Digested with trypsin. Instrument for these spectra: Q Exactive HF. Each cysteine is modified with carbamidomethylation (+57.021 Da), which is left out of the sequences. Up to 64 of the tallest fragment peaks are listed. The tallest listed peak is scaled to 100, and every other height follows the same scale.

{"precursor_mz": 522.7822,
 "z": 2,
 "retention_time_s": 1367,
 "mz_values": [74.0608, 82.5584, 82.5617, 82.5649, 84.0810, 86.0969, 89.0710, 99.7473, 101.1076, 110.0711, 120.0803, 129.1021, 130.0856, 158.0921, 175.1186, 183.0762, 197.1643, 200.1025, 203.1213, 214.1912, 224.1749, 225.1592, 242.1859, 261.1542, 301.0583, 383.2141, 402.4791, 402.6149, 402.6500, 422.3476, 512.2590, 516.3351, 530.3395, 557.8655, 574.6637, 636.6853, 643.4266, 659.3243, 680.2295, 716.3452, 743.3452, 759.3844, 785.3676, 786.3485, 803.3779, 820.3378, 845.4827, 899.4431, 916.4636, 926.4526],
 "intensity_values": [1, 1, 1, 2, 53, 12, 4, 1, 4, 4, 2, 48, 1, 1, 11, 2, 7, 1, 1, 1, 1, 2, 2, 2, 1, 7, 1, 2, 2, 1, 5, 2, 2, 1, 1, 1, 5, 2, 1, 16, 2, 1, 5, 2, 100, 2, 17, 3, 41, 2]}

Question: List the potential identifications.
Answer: KLSGFEAHR - very strong

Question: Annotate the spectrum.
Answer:
84.0810: K-17 immonium
86.0969: L/I immonium
101.1076: a1
110.0711: H immonium
120.0803: F immonium
158.0921: y1-17
175.1186: y1
214.1912: a2
224.1749: b2-18
225.1592: b2-17
242.1859: b2
383.2141: y3
512.2590: y4
659.3243: y5
716.3452: y6
785.3676: y7-18
786.3485: y7-17
803.3779: y7
899.4431: y8-17
916.4636: y8

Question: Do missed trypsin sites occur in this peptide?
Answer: Missed cleavages: 1; C-terminal to K1.

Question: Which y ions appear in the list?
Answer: y1, y3, y4, y5, y6, y7 and y8.

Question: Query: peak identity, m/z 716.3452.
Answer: m/z: 716.3452 | Ion: y6 | Description: the last 6 residues (GFEAHR), charge 1+